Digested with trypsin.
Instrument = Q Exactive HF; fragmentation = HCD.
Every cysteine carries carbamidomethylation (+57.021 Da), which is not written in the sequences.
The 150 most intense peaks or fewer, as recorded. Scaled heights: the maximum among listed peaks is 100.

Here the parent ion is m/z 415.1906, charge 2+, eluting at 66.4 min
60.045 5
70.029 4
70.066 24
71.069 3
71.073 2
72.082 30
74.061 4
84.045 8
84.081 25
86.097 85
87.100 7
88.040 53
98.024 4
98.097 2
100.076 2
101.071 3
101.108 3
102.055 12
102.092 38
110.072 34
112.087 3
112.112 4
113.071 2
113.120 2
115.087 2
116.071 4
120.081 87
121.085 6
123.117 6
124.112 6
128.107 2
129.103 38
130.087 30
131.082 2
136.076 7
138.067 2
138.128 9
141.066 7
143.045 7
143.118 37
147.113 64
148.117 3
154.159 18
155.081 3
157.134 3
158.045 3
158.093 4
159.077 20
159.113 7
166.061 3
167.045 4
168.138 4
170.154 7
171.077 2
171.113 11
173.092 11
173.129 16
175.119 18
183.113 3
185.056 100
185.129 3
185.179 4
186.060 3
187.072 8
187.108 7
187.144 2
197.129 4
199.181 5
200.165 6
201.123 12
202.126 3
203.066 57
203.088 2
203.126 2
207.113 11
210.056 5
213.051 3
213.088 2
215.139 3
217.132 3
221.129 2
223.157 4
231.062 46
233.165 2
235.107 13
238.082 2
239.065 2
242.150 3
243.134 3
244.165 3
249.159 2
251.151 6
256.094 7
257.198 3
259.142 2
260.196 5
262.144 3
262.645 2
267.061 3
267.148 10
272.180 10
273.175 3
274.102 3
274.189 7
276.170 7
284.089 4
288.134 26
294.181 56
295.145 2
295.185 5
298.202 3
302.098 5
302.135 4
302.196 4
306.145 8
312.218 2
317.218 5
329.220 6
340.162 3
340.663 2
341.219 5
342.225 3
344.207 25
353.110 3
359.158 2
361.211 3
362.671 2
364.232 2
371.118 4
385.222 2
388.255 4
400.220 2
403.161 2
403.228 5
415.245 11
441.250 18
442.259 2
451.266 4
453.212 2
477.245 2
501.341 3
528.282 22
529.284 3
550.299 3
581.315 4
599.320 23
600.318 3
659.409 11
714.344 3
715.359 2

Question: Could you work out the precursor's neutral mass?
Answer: The value is 828.367 Da, the product of (m/z − 1.00728) and 2.

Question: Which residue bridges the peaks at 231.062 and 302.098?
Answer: A gap of 71.036 fits alanine (A), residue mass 71.037.

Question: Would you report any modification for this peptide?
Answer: No modification to report.

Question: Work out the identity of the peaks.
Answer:
147.11 → y1 +K
294.18 → y2 +F
441.25 → y3 +F
528.28 → y4 +S
599.32 → y5 +A
714.34 → y6 +D
231.06 → b2 +DD
302.10 → b3 +A
129.10 → y1-18
130.09 → y1-17
276.17 → y2-18
213.05 → b2-18
284.09 → b3-18
371.12 → b4-18
88.04 → a1
203.07 → a2
274.10 → a3
288.13 → internal ASF-18
306.15 → internal ASF
453.21 → internal ASFF
60.05 → immonium S
84.08 → immonium K-17
101.11 → immonium K
120.08 → immonium F
121.09 → immonium F 13C
148.12 → y1 13C
295.19 → y2 13C
529.28 → y4 13C
600.32 → y5 13C

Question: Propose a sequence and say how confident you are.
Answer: DDASFFK
Conf.: 0.99

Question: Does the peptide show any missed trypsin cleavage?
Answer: Missed cleavages: none.

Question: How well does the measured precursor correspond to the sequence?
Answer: Expected m/z 415.1900; deviation +1.5 ppm.